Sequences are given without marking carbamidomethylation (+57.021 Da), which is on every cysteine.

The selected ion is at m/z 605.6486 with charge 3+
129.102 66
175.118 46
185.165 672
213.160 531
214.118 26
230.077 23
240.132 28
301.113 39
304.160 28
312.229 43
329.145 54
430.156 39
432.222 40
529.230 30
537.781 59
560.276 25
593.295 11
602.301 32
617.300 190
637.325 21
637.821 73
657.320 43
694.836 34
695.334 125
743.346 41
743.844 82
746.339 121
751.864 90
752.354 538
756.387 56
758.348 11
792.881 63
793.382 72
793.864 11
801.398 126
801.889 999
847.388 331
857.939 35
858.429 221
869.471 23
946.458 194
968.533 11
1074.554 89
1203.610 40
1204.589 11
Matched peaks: y1 at 175.118, y2 at 304.160, y3 at 432.222, y4 at 560.276, y5 at 617.300, y6 at 746.339, y7 at 847.388, y8 at 946.458, y9 at 1074.554, y9(2+) at 537.781, y10(2+) at 602.301, y11(2+) at 637.821, y12(2+) at 695.334, y13(2+) at 752.354, y14(2+) at 801.889, y15(2+) at 858.429, b2 at 213.160, b3 at 312.229, b8 at 869.471, b9 at 968.533, b14(2+) at 756.387, y10-H2O(2+) at 593.295, y13-H2O(2+) at 743.346, y13-NH3(2+) at 743.844, y14-H2O(2+) at 792.881, y14-NH3(2+) at 793.382, a2 at 185.165, int VN at 214.118, int ND at 230.077, int NDA at 301.113, int VND at 329.145, int NDAQ(deam) at 430.156
Possible sequences:
1. VLVNDAQ(deam)KVTEGQQER: confident
Mods: deamidation on Q7
Chemical formula: C75H127N23O29
Monoisotopic mass: 1813.9170 Da
Precursor mass error: +3.8 ppm
Bonds covered: 15 of 15
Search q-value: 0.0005
Protein: Transcription intermediary factor 1-beta (TRIM28, Q13263)
Location: 312-327
Neutral mass: 1813.924 Da

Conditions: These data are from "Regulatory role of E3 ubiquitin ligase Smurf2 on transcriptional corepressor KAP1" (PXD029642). Sampled organism(s): Homo sapiens. Sample conditions: strain: HEK293T; material: cells; genotype: FLAG-KAP1 overexpression. For digestion, trypsin was used. Spectra were acquired by HCD fragmentation; the instrument was Q Exactive.